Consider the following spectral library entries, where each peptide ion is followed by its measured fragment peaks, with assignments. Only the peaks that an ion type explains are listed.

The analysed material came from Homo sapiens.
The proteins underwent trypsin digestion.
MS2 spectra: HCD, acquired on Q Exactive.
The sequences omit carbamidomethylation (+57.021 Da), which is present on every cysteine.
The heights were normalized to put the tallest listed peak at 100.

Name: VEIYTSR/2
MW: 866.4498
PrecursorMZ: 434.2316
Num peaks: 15
189.09 4 TS internal
201.12 54 a2
229.12 46 b2
245.12 3 y2-NH3
249.16 5 IY-CO internal
262.15 5 y2
277.16 3 IY internal
346.17 4 y3-NH3
363.20 17 y3
509.24 3 y4-NH3
526.26 54 y4
622.32 3 y5-NH3
639.35 100 y5
750.38 6 y6-H2O
768.39 36 y6
How sure: near certain

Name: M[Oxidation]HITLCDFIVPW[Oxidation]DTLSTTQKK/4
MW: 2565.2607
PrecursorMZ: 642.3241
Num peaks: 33
201.12 6 LS internal
215.14 8 IT internal
233.17 5 FI-CO internal
261.16 5 FI internal
272.14 5 PW[Oxidation]-CO internal
285.10 6 b2
300.13 9 PW[Oxidation] internal
376.19 5 DFI internal
398.18 7 b3
415.16 6 PW[Oxidation]D internal
440.90 7 y11 3+
444.19 7 b7 2+
481.22 6 b4-H2O
499.23 9 b4
594.31 8 b5-H2O
603.31 5 y10-H2O 2+
612.32 16 b5
651.84 8 y11-H2O 2+
660.84 100 y11 2+
692.40 9 y6
701.37 5 y12-H2O 2+
710.38 28 y12 2+
766.92 5 y13 2+
767.42 6 y13 2+ 13C
805.48 5 y7
823.38 5 b7-CH4SO
887.37 26 b7
906.54 7 y8
1021.56 17 y9
1034.44 24 b8
1147.53 8 b9
1223.62 7 y10
1320.68 19 y11
How sure: very likely